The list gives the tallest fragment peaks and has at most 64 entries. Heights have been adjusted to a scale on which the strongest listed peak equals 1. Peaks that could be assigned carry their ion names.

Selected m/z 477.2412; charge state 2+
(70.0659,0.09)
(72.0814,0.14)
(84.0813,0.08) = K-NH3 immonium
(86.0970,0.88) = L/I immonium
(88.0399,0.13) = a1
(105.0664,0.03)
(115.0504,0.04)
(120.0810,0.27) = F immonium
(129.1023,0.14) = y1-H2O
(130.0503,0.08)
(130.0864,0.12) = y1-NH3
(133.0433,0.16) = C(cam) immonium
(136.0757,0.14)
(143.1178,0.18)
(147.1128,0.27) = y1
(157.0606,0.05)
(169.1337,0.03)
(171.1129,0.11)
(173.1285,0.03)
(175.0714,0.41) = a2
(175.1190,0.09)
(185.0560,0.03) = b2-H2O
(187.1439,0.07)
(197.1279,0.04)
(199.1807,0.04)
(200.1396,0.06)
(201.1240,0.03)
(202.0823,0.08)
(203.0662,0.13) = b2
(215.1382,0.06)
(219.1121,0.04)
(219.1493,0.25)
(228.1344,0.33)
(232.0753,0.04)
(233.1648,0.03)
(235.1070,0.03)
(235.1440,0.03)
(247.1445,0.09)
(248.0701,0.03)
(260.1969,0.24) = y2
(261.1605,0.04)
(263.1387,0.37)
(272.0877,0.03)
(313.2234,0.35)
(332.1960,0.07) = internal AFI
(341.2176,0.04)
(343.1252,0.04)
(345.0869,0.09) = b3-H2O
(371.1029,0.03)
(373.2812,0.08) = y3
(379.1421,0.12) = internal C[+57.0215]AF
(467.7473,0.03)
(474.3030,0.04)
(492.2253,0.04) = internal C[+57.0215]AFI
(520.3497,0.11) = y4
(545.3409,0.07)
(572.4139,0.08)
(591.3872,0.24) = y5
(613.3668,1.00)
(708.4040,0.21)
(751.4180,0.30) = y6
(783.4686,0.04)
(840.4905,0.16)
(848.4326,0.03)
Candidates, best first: {"DSC[+57.0215]AFILK": 0.99}
Formula: C42H68N10O13S
Monoisotopic mass: 952.4688 Da
Precursor mass error: -1.0 ppm
Explained intensity: 45%
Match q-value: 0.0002
Order taken from the database: D1-S2

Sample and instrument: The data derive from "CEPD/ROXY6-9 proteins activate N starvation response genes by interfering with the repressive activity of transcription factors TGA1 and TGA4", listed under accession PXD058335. Taxonomy: Arabidopsis thaliana. Cleaved with trypsin. Instrument: Q Exactive HF. Note that fragments of known charge are reported as if singly charged.